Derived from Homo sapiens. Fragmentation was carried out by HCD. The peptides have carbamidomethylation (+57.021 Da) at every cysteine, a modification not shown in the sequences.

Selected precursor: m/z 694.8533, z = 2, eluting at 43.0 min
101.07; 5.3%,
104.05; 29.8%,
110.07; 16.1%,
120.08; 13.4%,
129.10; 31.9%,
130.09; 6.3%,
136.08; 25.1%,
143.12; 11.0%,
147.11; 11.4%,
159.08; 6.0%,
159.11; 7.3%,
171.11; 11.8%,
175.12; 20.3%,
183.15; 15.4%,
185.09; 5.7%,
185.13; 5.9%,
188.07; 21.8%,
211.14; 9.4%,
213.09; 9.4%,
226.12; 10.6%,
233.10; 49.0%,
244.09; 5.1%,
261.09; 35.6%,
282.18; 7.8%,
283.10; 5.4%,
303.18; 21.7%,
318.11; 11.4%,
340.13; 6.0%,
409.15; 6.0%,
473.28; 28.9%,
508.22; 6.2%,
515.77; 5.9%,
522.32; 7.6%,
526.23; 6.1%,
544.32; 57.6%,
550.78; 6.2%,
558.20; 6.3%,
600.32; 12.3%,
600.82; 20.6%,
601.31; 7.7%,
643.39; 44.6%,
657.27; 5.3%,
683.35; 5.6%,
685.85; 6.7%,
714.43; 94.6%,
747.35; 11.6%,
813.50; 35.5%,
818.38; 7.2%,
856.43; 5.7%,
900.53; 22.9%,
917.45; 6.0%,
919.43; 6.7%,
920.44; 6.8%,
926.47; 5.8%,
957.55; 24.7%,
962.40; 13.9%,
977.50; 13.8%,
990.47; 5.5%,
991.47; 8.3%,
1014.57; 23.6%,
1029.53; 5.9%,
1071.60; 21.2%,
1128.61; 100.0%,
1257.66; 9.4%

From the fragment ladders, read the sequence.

Converting the precursor at m/z 694.8533 (2+) to neutral mass gives 1387.692 Da.

y series, read from the C-terminus, beginning at water plus a proton (19.018):
y1 175.12: +156.10 = R
y? 303.18: +128.06 = possibly Q, or A + G
y? 473.28: +170.10 = possibly A + V, or G + L/I
y? 544.32: +71.04 = A
y? 643.39: +99.07 = V
y? 714.43: +71.04 = A
y? 813.50: +99.07 = V
y? 900.53: +87.03 = S
y? 957.55: +57.02 = G
y? 1014.57: +57.02 = G
y? 1071.60: +57.03 = G
y? 1128.61: +57.01 = G
y? 1257.66: +129.05 = E
From the last y ion to the intact peptide (MH+): 131.04 = M

With a proton (1.007) as the starting point, the b ladder from the N-terminus reads:
b2 261.09: +260.08 = possibly E + M
b3 318.11: +57.02 = G

Together the steps give MEGGGGSVAVA(170.10 Da)(128.06 Da)R, with each open stretch written as its mass.

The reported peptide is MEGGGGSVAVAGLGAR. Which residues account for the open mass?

170.10 = GL (calculated 170.106)
128.06 = GA (calculated 128.059)
Its calculated mass is 1387.688 Da, and the precursor gives 1387.692.

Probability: 99%
Labelled peaks:
m/z 104.05: imm(M)
m/z 143.12: int(VA-CO)
m/z 171.11: int(VA)
m/z 175.12: y1
m/z 233.10: a2
m/z 244.09: int(EGG)
m/z 261.09: b2
m/z 303.18: y3
m/z 318.11: b3
m/z 473.28: y5
m/z 544.32: y6
m/z 558.20: b7-H2O
m/z 643.39: y7
m/z 657.27: b8-H2O
m/z 685.85: p-H2O++
m/z 714.43: y8
m/z 813.50: y9
m/z 900.53: y10
m/z 957.55: y11
m/z 1014.57: y12
m/z 1071.60: y13
m/z 1128.61: y14
m/z 1257.66: y15